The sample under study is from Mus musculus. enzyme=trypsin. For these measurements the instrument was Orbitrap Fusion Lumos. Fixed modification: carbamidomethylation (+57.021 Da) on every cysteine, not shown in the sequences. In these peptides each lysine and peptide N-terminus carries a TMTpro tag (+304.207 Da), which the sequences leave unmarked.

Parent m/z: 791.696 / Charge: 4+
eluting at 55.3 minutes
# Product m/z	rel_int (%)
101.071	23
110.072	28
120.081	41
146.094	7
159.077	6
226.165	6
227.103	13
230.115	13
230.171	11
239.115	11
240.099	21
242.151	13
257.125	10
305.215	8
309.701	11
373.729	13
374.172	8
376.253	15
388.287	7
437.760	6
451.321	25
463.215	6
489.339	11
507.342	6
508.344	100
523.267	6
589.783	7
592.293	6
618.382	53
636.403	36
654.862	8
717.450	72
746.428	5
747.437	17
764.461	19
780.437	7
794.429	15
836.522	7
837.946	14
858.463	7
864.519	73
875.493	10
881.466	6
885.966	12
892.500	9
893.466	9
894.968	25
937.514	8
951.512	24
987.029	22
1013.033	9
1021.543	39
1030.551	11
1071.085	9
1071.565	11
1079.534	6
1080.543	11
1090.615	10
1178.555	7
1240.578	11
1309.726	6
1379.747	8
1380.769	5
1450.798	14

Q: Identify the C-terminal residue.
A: That is lysine (K).

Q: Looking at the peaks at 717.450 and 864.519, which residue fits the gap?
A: Peak-to-peak difference 147.069; matches phenylalanine (F), residue mass 147.068.

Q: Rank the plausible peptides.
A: ALEVFPEFAAAHSNLASVLQQQGK
Estimated probability: 0.99

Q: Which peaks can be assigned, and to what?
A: 101.071 is immonium Q | 110.072 is immonium H | 120.081 is immonium F | 159.077 is internal-AS | 226.165 is y1^2 | 227.103 is internal-PE | 242.151 is internal-LQ | 257.125 is internal-QQ | 305.215 is whole tag | 374.172 is internal-FPE | 376.253 is b1 | 451.321 is y1 | 489.339 is b2 | 508.344 is y2 | 618.382 is b3 | 636.403 is y3 | 717.450 is b4 | 747.437 is y4-NH3 | 764.461 is y4 | 780.437 is y12-NH3^2 | 794.429 is b12^2 | 836.522 is a5 | 837.946 is b13^2 | 864.519 is b5 | 875.493 is y5-NH3 | 885.966 is b14-H2O^2 | 894.968 is b14^2 | 951.512 is b15^2 | 987.029 is b16^2 | 1021.543 is b17-H2O^2 | 1030.551 is b17^2 | 1071.085 is b18-H2O^2 | 1071.565 is b18-NH3^2 | 1090.615 is b7 | 1379.747 is b10 | 1450.798 is b11